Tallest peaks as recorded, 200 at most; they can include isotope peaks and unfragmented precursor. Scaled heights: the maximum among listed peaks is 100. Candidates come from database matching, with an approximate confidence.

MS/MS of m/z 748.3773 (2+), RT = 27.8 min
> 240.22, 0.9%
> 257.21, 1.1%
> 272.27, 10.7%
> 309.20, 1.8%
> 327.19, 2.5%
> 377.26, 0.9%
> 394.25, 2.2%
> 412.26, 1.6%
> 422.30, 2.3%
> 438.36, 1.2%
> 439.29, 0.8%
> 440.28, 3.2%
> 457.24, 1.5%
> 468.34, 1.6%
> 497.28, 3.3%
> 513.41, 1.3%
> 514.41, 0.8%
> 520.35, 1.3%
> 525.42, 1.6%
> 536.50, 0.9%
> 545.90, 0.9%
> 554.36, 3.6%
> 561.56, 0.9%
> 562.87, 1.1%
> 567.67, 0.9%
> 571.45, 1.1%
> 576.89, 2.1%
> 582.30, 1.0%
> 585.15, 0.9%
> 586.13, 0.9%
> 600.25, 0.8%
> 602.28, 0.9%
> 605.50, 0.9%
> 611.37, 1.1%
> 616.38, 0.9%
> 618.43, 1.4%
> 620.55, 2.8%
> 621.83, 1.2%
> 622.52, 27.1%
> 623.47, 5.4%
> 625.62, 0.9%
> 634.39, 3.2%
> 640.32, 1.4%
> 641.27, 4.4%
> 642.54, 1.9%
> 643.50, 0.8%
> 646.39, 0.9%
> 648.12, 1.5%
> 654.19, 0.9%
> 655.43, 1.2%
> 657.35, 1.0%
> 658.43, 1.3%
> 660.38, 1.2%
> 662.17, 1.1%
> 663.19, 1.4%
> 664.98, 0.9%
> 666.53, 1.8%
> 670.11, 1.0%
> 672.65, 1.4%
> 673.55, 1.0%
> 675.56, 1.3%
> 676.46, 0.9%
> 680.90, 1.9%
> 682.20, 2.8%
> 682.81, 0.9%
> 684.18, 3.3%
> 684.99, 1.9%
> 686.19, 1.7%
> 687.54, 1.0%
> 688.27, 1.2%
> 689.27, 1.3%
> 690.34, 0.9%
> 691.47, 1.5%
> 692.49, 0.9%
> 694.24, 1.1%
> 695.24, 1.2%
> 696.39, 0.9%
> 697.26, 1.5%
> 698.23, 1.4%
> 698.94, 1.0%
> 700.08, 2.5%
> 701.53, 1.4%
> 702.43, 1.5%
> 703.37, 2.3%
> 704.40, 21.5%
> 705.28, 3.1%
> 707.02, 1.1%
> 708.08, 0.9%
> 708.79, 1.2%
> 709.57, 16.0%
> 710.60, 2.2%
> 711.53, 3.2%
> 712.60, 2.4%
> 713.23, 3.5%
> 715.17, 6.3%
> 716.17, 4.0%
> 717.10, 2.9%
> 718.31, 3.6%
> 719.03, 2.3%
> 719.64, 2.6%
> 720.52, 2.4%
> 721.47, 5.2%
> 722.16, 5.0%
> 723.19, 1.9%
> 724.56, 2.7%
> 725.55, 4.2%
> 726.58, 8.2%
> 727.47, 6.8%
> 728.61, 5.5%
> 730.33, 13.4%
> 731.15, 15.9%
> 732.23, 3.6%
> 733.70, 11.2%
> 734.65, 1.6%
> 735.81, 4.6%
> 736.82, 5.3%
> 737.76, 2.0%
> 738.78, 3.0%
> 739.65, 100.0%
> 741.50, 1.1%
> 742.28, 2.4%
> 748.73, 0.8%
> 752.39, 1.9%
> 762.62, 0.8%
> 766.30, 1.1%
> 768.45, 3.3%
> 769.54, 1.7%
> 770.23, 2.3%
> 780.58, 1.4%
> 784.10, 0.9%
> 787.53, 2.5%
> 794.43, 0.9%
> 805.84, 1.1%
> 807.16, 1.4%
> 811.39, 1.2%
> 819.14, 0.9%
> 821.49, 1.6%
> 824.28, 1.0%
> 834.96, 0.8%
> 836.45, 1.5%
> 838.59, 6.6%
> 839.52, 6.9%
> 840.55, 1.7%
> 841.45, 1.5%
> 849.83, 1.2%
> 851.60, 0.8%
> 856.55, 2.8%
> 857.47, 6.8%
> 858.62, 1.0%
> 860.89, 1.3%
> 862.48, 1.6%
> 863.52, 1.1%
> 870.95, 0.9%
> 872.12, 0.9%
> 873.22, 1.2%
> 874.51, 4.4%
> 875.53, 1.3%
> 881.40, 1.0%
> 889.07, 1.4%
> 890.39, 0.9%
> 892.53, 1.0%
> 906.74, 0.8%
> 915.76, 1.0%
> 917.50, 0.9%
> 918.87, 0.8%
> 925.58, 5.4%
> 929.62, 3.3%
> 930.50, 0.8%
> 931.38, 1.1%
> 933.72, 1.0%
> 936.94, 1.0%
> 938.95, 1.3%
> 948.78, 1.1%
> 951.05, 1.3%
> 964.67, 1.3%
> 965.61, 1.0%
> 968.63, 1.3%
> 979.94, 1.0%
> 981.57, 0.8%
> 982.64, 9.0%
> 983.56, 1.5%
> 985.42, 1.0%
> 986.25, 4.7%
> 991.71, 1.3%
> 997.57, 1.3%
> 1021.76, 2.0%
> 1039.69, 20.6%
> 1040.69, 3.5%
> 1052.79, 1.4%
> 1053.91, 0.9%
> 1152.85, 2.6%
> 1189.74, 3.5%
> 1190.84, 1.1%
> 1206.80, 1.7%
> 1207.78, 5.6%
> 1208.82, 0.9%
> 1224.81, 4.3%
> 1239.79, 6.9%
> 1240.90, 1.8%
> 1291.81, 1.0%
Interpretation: QQSLGGSESPGPVPR
Assignment confidence: 0.99
Modified residues: none; Chemical formula: C62H102N20O23; Theoretical neutral mass: 1494.7427 Da; Precursor error: -1.8 ppm; Bonds covered: 9 of 14; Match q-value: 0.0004; Protein: FHF complex subunit HOOK-interacting protein 1B (Fhip1b, Q3U2I3); Residues: 508-522; Order not fixed by the main ion series: P10-V13, P14-R15
Ions assigned:
  272.27 y(2)
  327.19 b(3)-NH3
  440.28 b(4)-NH3
  497.28 b(5)-NH3
  554.36 b(6)-NH3
  576.89 y(12)++
  622.52 y(6)
  623.47 y(6) isotope
  709.57 y(7)
  710.60 y(7) isotope
  739.65 precursor-H2O++
  787.53 b(8)
  838.59 y(8)
  856.55 b(9)-H2O
  857.47 b(9)-NH3
  858.62 b(9)-NH3 isotope
  874.51 b(9)
  875.53 b(9) isotope
  925.58 y(9)
  982.64 y(10)
  983.56 y(10) isotope
  1039.69 y(11)
  1040.69 y(11) isotope
  1152.85 y(12)
  1207.78 b(13)-NH3
  1208.82 b(13)-NH3 isotope
  1224.81 b(13)
  1239.79 y(13)
  1240.90 y(13) isotope

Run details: The sample was prepared from Mus musculus. The sample: strain: C57BL/6; material: brain cortex. Enzyme used for proteolysis: trypsin. Mass spectrometer Orbitrap Fusion Lumos, fragmentation CID. Fragment masses are of low resolution, good to about 0.5 m/z.